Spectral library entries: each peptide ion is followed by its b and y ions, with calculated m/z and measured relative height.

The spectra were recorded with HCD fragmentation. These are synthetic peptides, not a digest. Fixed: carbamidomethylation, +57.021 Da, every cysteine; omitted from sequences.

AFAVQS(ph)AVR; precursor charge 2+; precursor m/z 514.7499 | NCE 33
mz=175.119 | intensity=220 | annotation=y1
mz=219.113 | intensity=999 | annotation=b2
mz=274.187 | intensity=60 | annotation=y2
mz=290.150 | intensity=569 | annotation=b3
mz=320.644 | intensity=60 | annotation=y5++
mz=345.224 | intensity=130 | annotation=y3
mz=370.179 | intensity=80 | annotation=y6++
mz=389.218 | intensity=30 | annotation=b4
mz=405.697 | intensity=30 | annotation=y7++
mz=479.231 | intensity=20 | annotation=y8++
mz=512.223 | intensity=140 | annotation=y4
mz=640.281 | intensity=110 | annotation=y5
mz=739.350 | intensity=290 | annotation=y6
mz=810.387 | intensity=519 | annotation=y7
mz=957.455 | intensity=20 | annotation=y8

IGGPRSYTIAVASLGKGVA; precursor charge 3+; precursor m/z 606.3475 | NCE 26
mz=171.113 | intensity=120 | annotation=b2
mz=189.123 | intensity=30 | annotation=y2
mz=246.145 | intensity=10 | annotation=y3
mz=316.192 | intensity=30 | annotation=y7++
mz=351.711 | intensity=40 | annotation=y8++
mz=374.240 | intensity=80 | annotation=y4
mz=401.245 | intensity=60 | annotation=y9++
mz=416.719 | intensity=100 | annotation=b8++
mz=431.261 | intensity=769 | annotation=y5
mz=436.764 | intensity=20 | annotation=y10++
mz=473.261 | intensity=280 | annotation=b9++
mz=508.780 | intensity=999 | annotation=b10++
mz=544.345 | intensity=280 | annotation=y6
mz=558.314 | intensity=490 | annotation=b11++
mz=568.320 | intensity=10 | annotation=b6
mz=593.833 | intensity=230 | annotation=b12++
mz=631.377 | intensity=889 | annotation=y7
mz=637.349 | intensity=100 | annotation=b13++
mz=702.414 | intensity=789 | annotation=y8
mz=722.401 | intensity=20 | annotation=b15++
mz=731.383 | intensity=30 | annotation=b7
mz=786.449 | intensity=50 | annotation=b16++
mz=801.483 | intensity=280 | annotation=y9
mz=814.960 | intensity=699 | annotation=b17++
mz=832.431 | intensity=300 | annotation=b8
mz=852.476 | intensity=20 | annotation=y18++
mz=864.494 | intensity=440 | annotation=b18++
mz=872.520 | intensity=130 | annotation=y10
mz=945.515 | intensity=290 | annotation=b9
mz=1016.552 | intensity=619 | annotation=b10
mz=1115.621 | intensity=100 | annotation=b11
mz=1186.658 | intensity=30 | annotation=b12
mz=1273.690 | intensity=10 | annotation=b13

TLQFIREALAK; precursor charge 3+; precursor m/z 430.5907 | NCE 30
mz=147.113 | intensity=390 | annotation=y1
mz=215.139 | intensity=210 | annotation=b2
mz=218.150 | intensity=280 | annotation=y2
mz=331.234 | intensity=40 | annotation=y3
mz=344.211 | intensity=40 | annotation=y6++
mz=400.753 | intensity=50 | annotation=y7++
mz=402.271 | intensity=30 | annotation=y4
mz=474.287 | intensity=350 | annotation=y8++
mz=538.317 | intensity=999 | annotation=y9++
mz=594.859 | intensity=300 | annotation=y10++
mz=687.415 | intensity=50 | annotation=y6
mz=800.499 | intensity=90 | annotation=y7
mz=947.567 | intensity=120 | annotation=y8

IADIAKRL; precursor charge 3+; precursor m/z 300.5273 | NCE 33
mz=185.128 | intensity=20 | annotation=b2
mz=244.171 | intensity=60 | annotation=y4++
mz=288.203 | intensity=60 | annotation=y2
mz=300.155 | intensity=30 | annotation=b3
mz=300.713 | intensity=80 | annotation=y5++
mz=358.227 | intensity=70 | annotation=y6++
mz=393.745 | intensity=30 | annotation=y7++
mz=416.298 | intensity=210 | annotation=y3
mz=487.335 | intensity=999 | annotation=y4
mz=600.419 | intensity=220 | annotation=y5
mz=715.446 | intensity=100 | annotation=y6

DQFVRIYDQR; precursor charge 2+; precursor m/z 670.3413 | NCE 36
mz=175.119 | intensity=80 | annotation=y1
mz=244.093 | intensity=140 | annotation=b2
mz=303.178 | intensity=999 | annotation=y2
mz=391.161 | intensity=70 | annotation=b3
mz=490.230 | intensity=20 | annotation=b4
mz=581.268 | intensity=30 | annotation=y4
mz=612.828 | intensity=140 | annotation=y9++
mz=646.331 | intensity=40 | annotation=b5
mz=694.352 | intensity=50 | annotation=y5
mz=759.415 | intensity=20 | annotation=b6
mz=922.478 | intensity=210 | annotation=b7
mz=1037.505 | intensity=539 | annotation=b8
mz=1165.564 | intensity=10 | annotation=b9

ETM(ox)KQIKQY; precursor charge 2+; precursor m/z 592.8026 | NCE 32
mz=182.081 | intensity=460 | annotation=y1
mz=231.098 | intensity=190 | annotation=b2
mz=310.140 | intensity=849 | annotation=y2
mz=438.235 | intensity=999 | annotation=y3
mz=477.758 | intensity=330 | annotation=y7++
mz=502.266 | intensity=290 | annotation=b8++
mz=634.286 | intensity=310 | annotation=b5
mz=747.371 | intensity=450 | annotation=b6
mz=807.472 | intensity=260 | annotation=y6
mz=875.466 | intensity=250 | annotation=b7

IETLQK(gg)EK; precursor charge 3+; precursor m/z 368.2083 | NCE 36
mz=147.113 | intensity=340 | annotation=y1
mz=243.134 | intensity=999 | annotation=b2
mz=276.155 | intensity=420 | annotation=y2
mz=344.182 | intensity=380 | annotation=b3
mz=457.266 | intensity=20 | annotation=b4
mz=518.293 | intensity=709 | annotation=y3
mz=646.352 | intensity=180 | annotation=y4
mz=759.436 | intensity=120 | annotation=y5

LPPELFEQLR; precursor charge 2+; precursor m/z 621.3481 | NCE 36
mz=175.119 | intensity=100 | annotation=y1
mz=211.144 | intensity=110 | annotation=b2
mz=288.203 | intensity=20 | annotation=y2
mz=416.262 | intensity=80 | annotation=y3
mz=437.239 | intensity=30 | annotation=b4
mz=516.280 | intensity=200 | annotation=y8++
mz=545.304 | intensity=50 | annotation=y4
mz=564.806 | intensity=420 | annotation=y9++
mz=692.373 | intensity=160 | annotation=y5
mz=805.457 | intensity=250 | annotation=y6
mz=934.499 | intensity=180 | annotation=y7
mz=1031.552 | intensity=999 | annotation=y8
mz=1128.605 | intensity=30 | annotation=y9

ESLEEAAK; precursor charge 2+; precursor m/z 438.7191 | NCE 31
mz=147.113 | intensity=390 | annotation=y1
mz=217.082 | intensity=70 | annotation=b2
mz=218.150 | intensity=380 | annotation=y2
mz=289.187 | intensity=460 | annotation=y3
mz=330.166 | intensity=30 | annotation=b3
mz=330.682 | intensity=80 | annotation=y6++
mz=418.230 | intensity=629 | annotation=y4
mz=547.272 | intensity=999 | annotation=y5
mz=660.356 | intensity=370 | annotation=y6
mz=747.388 | intensity=130 | annotation=y7